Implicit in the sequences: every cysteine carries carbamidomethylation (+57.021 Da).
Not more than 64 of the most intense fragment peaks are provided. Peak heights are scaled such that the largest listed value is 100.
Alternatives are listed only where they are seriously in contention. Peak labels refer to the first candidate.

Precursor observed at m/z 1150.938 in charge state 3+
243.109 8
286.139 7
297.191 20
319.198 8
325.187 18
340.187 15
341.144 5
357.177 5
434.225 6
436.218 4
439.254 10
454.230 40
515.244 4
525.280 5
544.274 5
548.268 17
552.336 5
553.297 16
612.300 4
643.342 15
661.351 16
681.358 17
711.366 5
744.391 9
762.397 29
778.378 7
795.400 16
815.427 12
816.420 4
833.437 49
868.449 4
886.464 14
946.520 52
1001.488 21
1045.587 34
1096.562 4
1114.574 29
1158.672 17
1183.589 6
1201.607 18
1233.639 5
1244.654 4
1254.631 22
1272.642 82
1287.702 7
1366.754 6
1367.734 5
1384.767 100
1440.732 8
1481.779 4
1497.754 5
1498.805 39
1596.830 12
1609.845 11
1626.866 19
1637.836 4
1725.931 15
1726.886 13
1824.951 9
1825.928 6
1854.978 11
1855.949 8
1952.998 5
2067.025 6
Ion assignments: 243.11 (internal QN); 286.14 (internal GEV); 319.20 (y3); 325.19 (internal PAGV); 340.19 (internal PEL); 341.14 (internal NPE); 357.18 (internal EVQ); 434.23 (y4); 439.25 (internal PELV); 454.23 (internal NPEL); 544.27 (b6); 548.27 (y5); 552.34 (internal PELVI); 553.30 (internal PAGVEV); 643.34 (b7); 661.35 (y6); 744.39 (b8); 762.40 (y7); 815.43 (b9); 833.44 (y8); 868.45 (b10-H2O); 886.46 (b10); 946.52 (y9); 1001.49 (b11); 1045.59 (y10); 1096.56 (b12-H2O); 1114.57 (b12); 1158.67 (y11); 1183.59 (b13-H2O); 1201.61 (b13); 1244.65 (a14); 1254.63 (b14-H2O); 1272.64 (b14); 1287.70 (y12); 1366.75 (y13-H2O); 1367.73 (y13-NH3); 1384.77 (y13); 1440.73 (b16); 1481.78 (y14-NH3); 1497.75 (b17); 1498.81 (y14); 1596.83 (b18); 1609.85 (y15-NH3); 1626.87 (y15); 1725.93 (y16); 1824.95 (b20); 1854.98 (y17); 1953.00 (b21); 2067.03 (b22)
Peptide call: KTGAGEVTAADISAPAGVEVQNPELVIATLNDTAK
Probability: 0.99
PTMs: none; Elemental formula: C148H248N40O54; Residues whose order the peaks leave open: K1-E6, P15-A16, T33-K35

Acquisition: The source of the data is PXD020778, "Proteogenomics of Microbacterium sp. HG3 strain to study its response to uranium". Biological source: Microbacterium sp. Sample conditions: strain: HG3. The digesting enzyme was trypsin. The peptides were measured on Q Exactive HF.